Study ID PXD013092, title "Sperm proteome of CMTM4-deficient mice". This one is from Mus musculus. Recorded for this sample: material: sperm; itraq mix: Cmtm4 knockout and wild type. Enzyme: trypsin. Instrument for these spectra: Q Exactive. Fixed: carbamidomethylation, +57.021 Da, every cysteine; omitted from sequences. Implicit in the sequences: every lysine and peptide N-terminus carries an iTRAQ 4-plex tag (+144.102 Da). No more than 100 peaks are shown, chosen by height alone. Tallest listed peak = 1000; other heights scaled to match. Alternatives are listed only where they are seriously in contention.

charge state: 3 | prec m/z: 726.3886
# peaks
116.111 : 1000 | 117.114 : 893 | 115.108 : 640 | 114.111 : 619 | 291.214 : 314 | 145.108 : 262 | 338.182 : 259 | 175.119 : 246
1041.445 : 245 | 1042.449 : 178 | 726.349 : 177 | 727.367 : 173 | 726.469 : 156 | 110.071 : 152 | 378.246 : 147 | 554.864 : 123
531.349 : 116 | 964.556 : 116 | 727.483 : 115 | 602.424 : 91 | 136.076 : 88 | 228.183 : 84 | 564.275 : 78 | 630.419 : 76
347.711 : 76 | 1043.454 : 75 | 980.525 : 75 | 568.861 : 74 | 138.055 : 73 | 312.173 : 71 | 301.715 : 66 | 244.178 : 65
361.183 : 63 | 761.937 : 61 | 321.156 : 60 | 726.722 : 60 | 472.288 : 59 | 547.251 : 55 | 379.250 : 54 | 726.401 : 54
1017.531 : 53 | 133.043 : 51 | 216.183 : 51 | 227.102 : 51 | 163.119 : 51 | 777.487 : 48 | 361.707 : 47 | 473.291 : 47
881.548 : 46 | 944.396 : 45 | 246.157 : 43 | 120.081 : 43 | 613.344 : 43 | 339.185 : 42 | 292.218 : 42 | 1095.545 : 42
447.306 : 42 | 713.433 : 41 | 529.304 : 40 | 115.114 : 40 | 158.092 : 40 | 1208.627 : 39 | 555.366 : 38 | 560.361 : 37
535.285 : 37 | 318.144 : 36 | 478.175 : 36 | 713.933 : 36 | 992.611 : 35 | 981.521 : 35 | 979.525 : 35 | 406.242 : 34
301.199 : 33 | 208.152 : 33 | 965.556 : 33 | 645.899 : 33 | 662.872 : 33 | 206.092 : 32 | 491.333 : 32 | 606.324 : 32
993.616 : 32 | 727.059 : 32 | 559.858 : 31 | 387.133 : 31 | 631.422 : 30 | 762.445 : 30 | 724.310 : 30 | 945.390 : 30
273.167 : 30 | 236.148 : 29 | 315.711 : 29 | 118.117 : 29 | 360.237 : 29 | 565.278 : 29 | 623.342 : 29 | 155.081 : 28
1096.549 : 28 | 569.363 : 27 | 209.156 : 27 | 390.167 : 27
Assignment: KNVFSKPGYCPEYR
Confidence in the match: 99%
Elemental formula: C91[13C]9H153N24[15N]3O25S | Precursor error: -1.1 ppm | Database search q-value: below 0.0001 | Source protein: WAP four-disulfide core domain protein 15B (Wfdc15b, Q9JHY4) | Observed mass: 2176.144 Da | Order not shown by the fragments: K1-N2, S5-K6, P11-E12
Assignments: reporter ion 114.111, reporter ion 115.108, reporter ion 115.114, reporter ion 116.111, reporter ion 117.114, reporter ion isotope 118.117, immonium F 120.081, immonium C(cam) 133.043, immonium Y 136.076, cleaved tag 145.108, y(1)-NH3 158.092, y(1) 175.119, b(3)++ 315.711, PGY internal 318.144, y(2)-NH3 321.156, y(2) 338.182, y(2) isotope 339.185, CPE internal 387.133, PEY internal 390.167, PGYC internal 478.175, b(2) 531.349, y(4)-NH3 547.251, b(6)-H2O++ 559.858, b(6)-H2O++ isotope 560.361, y(4) 564.275, y(4) isotope 565.278, b(6)++ 568.861, b(6)++ isotope 569.363, a(3) 602.424, b(3) 630.419, b(3) isotope 631.422, b(8)++ 645.899, y(5) 724.310, b(4) 777.487, y(7) 944.396, y(8) 1041.445, y(8) isotope 1042.449, y(8) 2nd isotope 1043.454